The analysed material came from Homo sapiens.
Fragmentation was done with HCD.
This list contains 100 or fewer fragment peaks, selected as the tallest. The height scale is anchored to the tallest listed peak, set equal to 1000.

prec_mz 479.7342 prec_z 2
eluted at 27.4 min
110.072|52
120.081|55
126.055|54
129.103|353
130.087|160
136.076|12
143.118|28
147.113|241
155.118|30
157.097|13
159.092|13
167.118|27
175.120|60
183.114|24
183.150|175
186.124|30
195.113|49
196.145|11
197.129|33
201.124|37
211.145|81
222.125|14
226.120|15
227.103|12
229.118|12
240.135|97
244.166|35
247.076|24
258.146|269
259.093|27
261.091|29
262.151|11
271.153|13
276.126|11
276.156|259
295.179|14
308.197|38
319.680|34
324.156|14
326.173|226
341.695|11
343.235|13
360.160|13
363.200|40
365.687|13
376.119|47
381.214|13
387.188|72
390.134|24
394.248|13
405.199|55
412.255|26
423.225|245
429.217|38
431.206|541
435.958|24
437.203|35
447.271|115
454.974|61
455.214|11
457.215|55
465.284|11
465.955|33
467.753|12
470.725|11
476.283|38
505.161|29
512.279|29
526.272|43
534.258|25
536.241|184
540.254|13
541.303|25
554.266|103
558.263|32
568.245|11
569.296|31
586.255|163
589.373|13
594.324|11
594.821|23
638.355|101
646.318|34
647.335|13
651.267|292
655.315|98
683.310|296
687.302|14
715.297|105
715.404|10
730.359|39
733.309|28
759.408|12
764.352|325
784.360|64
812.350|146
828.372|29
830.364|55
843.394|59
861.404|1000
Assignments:
* 147.11 = y1
* 276.16 = y2
* 405.20 = y3
* 536.24 = y4
* 651.27 = y5
* 764.35 = y6
* 861.40 = y7
* 431.21 = y7²⁺
* 195.11 = b2
* 308.20 = b3
* 423.23 = b4
* 554.27 = b5
* 683.31 = b6
* 812.35 = b7
* 129.10 = y1-H2O
* 130.09 = y1-NH3
* 258.15 = y2-H2O
* 387.19 = y3-H2O
* 843.39 = y7-H2O
* 167.12 = a2
* 526.27 = a5
* 655.32 = a6
* 784.36 = a7
* 470.73 = precursor-H2O²⁺
* 183.15 = int PL-CO
* 201.12 = int LD-CO
* 211.15 = int PL
* 229.12 = int LD
* 247.08 = int DM
* 259.09 = int EE
* 261.09 = int ME
* 326.17 = int PLD
* 360.16 = int LDM
* 376.12 = int DME
* 390.13 = int MEE
* 457.22 = int PLDM
* 505.16 = int DMEE
* 586.26 = int PLDME
* 715.30 = int PLDMEE
Candidates, best first:
#1 PPLDMEEK: very high
Theoretical neutral mass: 957.4477 Da
Explained intensity: 77%
Cleavages seen: 7 of 7
Species: Homo sapiens
Measured neutral mass: 957.454 Da
Residues whose order the peaks leave open: none